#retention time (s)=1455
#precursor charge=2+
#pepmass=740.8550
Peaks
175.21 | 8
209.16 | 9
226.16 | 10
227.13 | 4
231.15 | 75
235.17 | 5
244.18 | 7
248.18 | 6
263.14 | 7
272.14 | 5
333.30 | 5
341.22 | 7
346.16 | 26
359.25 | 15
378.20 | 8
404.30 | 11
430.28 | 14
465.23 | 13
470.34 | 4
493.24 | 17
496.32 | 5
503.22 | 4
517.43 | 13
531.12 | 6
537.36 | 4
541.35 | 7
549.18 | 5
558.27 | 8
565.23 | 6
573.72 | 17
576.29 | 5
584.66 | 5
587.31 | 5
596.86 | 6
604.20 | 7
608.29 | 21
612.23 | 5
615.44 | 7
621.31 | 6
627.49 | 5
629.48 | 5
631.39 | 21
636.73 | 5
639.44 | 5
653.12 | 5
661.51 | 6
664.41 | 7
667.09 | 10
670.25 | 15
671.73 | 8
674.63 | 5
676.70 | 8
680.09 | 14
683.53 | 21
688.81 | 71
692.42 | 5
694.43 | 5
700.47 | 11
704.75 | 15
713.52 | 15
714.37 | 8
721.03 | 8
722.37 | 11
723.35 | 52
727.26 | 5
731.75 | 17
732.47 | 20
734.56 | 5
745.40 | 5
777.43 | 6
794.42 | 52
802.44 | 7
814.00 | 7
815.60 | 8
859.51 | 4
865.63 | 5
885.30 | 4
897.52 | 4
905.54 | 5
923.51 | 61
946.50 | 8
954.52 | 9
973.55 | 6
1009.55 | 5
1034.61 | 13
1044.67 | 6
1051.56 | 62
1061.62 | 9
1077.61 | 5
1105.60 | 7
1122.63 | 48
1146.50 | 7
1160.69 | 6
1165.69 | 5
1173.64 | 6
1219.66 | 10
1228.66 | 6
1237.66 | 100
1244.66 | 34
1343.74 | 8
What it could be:
1. DKDAQEYNISAAR: almost certain
Formula: C61H97N19O24; Error: +0.0 ppm; Neutral mass: 1479.695 Da; Order not fixed by the main ion series: S10-A12
Marked peaks: 175.21 = y1; 226.16 = b2-18; 244.18 = b2; 341.22 = b3-18; 359.25 = b3; 404.30 = y4; 430.28 = b4; 517.43 = y5; 541.35 = b5-17; 558.27 = b5; 631.39 = y6; 670.25 = b6-17; 683.53 = y12(2+); 731.75 = precursor-18(2+); 777.43 = y7-17; 794.42 = y7; 905.54 = y8-18; 923.51 = y8; 946.50 = b8-18; 1034.61 = y9-17; 1051.56 = y9; 1077.61 = b9; 1105.60 = y10-17; 1122.63 = y10; 1146.50 = b10-18; 1219.66 = y11-18; 1237.66 = y11

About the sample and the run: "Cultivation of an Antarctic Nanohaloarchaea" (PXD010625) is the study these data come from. Sample conditions: run type: fraction series; organism: Candidatus Nanohaloarchaeum antarcticus with Halorubrum lacusprofundi (enrichment co-culture); material: cells (whole cell protein extract); extract: SDS-PAGE gel slice, in-gel trypsin digest; fraction: gel slice 95-175 kDa. The digesting enzyme was trypsin. What were the spectra measured on? Orbitrap Fusion Lumos. MS2 resolution: low (0.5 m/z tolerance).